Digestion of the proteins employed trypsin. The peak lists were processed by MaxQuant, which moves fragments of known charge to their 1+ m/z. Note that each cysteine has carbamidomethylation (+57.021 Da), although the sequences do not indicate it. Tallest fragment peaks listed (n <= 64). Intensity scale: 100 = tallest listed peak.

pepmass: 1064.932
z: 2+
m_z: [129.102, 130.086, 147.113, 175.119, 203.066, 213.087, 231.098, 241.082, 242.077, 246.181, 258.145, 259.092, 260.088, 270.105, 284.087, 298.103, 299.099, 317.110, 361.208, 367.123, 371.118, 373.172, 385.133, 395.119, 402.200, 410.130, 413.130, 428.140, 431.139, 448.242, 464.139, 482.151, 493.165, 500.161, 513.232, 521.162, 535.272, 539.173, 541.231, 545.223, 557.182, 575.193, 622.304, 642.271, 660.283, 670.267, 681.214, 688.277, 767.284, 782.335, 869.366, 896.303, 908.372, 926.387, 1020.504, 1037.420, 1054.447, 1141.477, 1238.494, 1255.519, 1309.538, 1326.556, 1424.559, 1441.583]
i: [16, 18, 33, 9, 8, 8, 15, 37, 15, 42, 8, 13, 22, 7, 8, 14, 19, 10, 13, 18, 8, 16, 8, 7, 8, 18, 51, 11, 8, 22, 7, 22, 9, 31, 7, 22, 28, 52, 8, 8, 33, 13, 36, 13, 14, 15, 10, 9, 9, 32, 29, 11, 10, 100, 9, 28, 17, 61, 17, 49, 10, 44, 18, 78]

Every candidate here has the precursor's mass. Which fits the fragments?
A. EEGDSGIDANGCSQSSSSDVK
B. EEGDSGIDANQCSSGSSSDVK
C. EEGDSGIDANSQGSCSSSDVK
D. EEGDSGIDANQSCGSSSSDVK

C, namely EEGDSGIDANSQGSCSSSDVK. Compare the matched b and y ions: 14 for A, 14 for B, 18 for C and 15 for D.

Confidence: very strong
Marked peaks:
- 129.102: y1-18
- 130.086: y1-17
- 147.113: y1
- 203.066: internal DS
- 231.098: a2
- 241.082: b2-18
- 242.077: internal GDS-18
- 246.181: y2
- 258.145: internal SGI
- 259.092: b2
- 260.088: internal GDS
- 298.103: b3-18
- 317.110: internal GDSG
- 361.208: y3
- 373.172: internal DSGI
- 413.130: b4-18
- 431.139: b4
- 448.242: y4
- 500.161: b5-18
- 535.272: y5
- 557.182: b6-18
- 575.193: b6
- 622.304: y6
- 660.283: a7
- 670.267: b7-18
- 688.277: b7
- 782.335: y7
- 869.366: y8
- 908.372: y9-18
- 926.387: y9
- 1037.420: y10-17
- 1054.447: y10
- 1141.477: y11
- 1238.494: y12-17
- 1255.519: y12
- 1309.538: y13-17
- 1326.556: y13
- 1424.559: y14-17
- 1441.583: y14